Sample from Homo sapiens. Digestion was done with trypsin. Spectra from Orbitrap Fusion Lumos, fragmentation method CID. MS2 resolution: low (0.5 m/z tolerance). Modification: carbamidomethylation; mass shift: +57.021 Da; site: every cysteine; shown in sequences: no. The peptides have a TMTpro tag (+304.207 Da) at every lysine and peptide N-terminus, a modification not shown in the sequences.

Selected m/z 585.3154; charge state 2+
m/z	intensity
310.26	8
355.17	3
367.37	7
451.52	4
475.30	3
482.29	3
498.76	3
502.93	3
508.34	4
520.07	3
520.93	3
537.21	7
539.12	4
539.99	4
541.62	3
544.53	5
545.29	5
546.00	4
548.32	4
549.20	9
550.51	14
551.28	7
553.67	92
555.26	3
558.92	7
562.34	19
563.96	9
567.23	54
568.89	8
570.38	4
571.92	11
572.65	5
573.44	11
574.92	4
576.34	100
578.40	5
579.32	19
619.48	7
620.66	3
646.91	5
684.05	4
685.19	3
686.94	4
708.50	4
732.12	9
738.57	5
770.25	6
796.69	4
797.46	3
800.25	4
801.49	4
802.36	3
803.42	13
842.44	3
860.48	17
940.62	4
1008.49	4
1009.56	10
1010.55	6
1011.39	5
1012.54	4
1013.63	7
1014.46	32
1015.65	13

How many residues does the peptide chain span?
A total of 10 residues.

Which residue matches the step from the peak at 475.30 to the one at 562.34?
The gap amounts to 87.04; the matching residue is serine (S) at residue mass 87.03.

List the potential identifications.
GLSGPSGPGH
Reliability: 0.99

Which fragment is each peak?
310.26 y3 | 367.37 y4 | 475.30 b2 | 562.34 b3 | 619.48 b4 | 803.42 b6 | 860.48 b7 | 1014.46 b9 | 842.44 b7-18 | 576.34 precursor-18^2 | 620.66 b4 M+1 | 1015.65 b9 M+1

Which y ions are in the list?
y3 and y4.

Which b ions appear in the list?
b2, b3, b4, b6, b7 and b9.

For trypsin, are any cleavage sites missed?
Zero.

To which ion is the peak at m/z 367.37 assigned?
Peak m/z 367.37 -> y4: the last 4 residues (GPGH), charge 1+.